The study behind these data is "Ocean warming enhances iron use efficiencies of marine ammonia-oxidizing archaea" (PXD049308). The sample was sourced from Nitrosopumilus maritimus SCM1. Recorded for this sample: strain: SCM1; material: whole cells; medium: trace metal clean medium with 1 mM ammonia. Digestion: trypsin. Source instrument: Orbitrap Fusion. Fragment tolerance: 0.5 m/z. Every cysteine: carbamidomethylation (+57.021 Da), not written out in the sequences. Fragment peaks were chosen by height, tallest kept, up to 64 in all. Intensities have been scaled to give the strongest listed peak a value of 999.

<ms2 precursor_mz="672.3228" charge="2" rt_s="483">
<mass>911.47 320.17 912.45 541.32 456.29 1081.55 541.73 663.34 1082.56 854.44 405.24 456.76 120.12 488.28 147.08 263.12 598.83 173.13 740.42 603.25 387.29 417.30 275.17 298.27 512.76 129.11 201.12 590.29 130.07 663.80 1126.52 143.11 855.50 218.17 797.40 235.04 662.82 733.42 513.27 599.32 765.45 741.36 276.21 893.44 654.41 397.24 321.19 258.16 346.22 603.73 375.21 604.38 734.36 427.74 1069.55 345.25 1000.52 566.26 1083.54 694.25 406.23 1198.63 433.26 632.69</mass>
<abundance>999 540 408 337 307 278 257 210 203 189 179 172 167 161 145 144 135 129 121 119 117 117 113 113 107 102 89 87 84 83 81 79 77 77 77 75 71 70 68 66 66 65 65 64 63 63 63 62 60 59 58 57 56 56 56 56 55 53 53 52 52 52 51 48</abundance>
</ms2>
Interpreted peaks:
911.47 y11
320.17 b3
912.45 y11 iso1
541.32 y13^2
456.29 y11^2
1081.55 y13
663.34 precursor-18^2
1082.56 y13 iso1
854.44 y10
405.24 a4
488.28 y6
147.08 y1
263.12 b2
598.83 y14^2
740.42 y8
603.25 y7
417.30 y5
275.17 y3
512.76 y12^2
129.11 y1-18
201.12 y2-17
1126.52 b13
855.50 y10 iso1
218.17 y2
797.40 y9
235.04 a2
741.36 b8
893.44 y11-18
258.16 y3-17
346.22 y4
427.74 y10^2
1069.55 b12
433.26 b4
Sequence: FDGIGGGHDAAAGAK
Probability: 99%
Also possible: none
Mods: none | Formula: C57H86N18O20 | Calculated monoisotopic mass: 1342.6266 Da | Precursor error: +3.3 ppm | Intensity explained: 70% | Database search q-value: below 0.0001 | Organism: Nitrosopumilus maritimus | Order taken from the database: none